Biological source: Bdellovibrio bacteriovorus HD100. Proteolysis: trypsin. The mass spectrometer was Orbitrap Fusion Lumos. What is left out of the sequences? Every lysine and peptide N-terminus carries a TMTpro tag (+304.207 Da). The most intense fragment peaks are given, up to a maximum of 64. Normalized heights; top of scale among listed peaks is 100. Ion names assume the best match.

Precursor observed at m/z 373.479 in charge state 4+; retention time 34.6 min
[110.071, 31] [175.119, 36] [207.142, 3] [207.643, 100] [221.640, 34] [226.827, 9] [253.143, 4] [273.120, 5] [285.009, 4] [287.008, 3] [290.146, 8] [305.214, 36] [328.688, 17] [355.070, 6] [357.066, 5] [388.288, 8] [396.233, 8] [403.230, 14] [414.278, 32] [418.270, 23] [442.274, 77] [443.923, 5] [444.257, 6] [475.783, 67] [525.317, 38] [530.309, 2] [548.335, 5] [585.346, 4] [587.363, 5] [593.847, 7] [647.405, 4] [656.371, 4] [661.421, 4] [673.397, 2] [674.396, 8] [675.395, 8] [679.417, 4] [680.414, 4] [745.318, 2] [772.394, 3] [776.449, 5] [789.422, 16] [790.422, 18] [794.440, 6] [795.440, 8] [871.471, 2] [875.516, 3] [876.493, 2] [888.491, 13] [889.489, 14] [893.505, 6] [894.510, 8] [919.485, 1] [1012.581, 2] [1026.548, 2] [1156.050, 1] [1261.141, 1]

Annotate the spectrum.
442.274: b1, 475.783: y5 2+, 525.317: y6 2+, 175.119: y1, 305.214: intact tag, 221.640: b1 2+, 414.278: a1, 110.071: Imm-H, 418.270: y4 2+, 328.688: b3 2+, 403.230: y3, 290.146: y2, 548.335: int(DK), 776.449: int(DKID), 273.120: y2-NH3, 661.421: int(DKI), 656.371: b3, 647.405: int(VDK)

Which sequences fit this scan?
HVDKIDR
Estimated confidence: high
Other possibilities: none

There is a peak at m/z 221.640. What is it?
m/z 221.640 is assigned as b1 2+, that is, the first residue (H), charge 2+.

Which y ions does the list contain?
y1, y2, y3, y4, y5 and y6.